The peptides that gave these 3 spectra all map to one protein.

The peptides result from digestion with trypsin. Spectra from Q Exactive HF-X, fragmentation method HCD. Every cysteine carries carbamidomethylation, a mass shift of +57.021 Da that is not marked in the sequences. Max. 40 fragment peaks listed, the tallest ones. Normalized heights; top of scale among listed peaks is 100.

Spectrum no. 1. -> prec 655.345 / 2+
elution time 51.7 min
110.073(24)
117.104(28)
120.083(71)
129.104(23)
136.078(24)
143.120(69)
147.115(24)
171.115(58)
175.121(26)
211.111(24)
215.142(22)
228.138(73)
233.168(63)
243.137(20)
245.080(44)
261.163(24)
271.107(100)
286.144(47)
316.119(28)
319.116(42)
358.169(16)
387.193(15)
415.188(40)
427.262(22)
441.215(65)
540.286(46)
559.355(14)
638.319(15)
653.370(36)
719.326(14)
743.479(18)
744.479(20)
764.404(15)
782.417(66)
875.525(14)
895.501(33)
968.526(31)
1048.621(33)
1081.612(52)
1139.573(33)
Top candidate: VADEIEIVGIHD
Assignment confidence: 99%
Fragment ions:
ion	m/z
y2	271.107
a2	143.120
y7	782.417
y4	441.215
b2	171.115
b3	286.144
y5	540.286
internal DE	245.080
b4	415.188
y6	653.370
y8	895.501
y10	1139.573
internal ADE	316.119
immonium H	110.073
internal EI-CO	215.142
internal EI	243.137
internal DEI	358.169
a4	387.193
y7-H2O	764.404

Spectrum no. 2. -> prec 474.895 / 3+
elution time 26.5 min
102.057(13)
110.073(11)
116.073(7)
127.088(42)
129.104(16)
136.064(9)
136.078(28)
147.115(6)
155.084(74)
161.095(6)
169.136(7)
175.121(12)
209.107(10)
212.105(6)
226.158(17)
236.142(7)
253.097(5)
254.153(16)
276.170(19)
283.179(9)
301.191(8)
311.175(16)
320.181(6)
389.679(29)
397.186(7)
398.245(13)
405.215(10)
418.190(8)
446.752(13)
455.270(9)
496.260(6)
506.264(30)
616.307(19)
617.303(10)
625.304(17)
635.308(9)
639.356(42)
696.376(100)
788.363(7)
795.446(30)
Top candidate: STAHVEYETETR
Assignment confidence: 99%
Fragment ions:
ion	m/z
y4	506.264
immonium Y	136.078
y2	276.170
b6	625.304
immonium E	102.057
y1	175.121
immonium H	110.073
y5-H2O	617.303
y3	405.215
y5	635.308
b7	788.363
b4	397.186
b5	496.260
a2	161.095

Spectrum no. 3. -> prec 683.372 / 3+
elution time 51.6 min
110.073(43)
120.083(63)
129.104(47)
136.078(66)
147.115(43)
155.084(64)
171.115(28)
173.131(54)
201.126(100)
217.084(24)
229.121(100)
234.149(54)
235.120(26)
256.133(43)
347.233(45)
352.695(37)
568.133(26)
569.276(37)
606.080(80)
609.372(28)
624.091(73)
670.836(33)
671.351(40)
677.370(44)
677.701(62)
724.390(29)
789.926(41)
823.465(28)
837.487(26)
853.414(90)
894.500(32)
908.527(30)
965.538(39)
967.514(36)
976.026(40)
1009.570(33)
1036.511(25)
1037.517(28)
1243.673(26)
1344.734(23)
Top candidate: PGTITPHTSFTAEVYVLSK
Assignment confidence: 99%
Fragment ions:
ion	m/z
internal LS	201.126
internal EV	229.121
immonium Y	136.078
b2	155.084
immonium F	120.083
p-NH3+++	677.701
internal LS-CO	173.131
y2	234.149
y1-H2O	129.104
y3	347.233
p-H2O+++	677.370
y1	147.115
b3	256.133
immonium H	110.073
y14++	789.926
y18++	976.026
b7++	352.695
y18-NH3++	967.514
b13++	670.836
y9	1009.570
y8	908.527
y5	609.372
y7	837.487
y11	1243.673
y12	1344.734

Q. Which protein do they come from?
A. Elongation factor Tu (tuf, A0A1D2KGU1, Brochothrix thermosphacta).

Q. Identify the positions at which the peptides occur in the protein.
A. STAHVEYETETR (64-75), VADEIEIVGIHD (239-250), PGTITPHTSFTAEVYVLSK (296-314).

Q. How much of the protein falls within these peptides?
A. 11% of the sequence (43 out of 394 residues).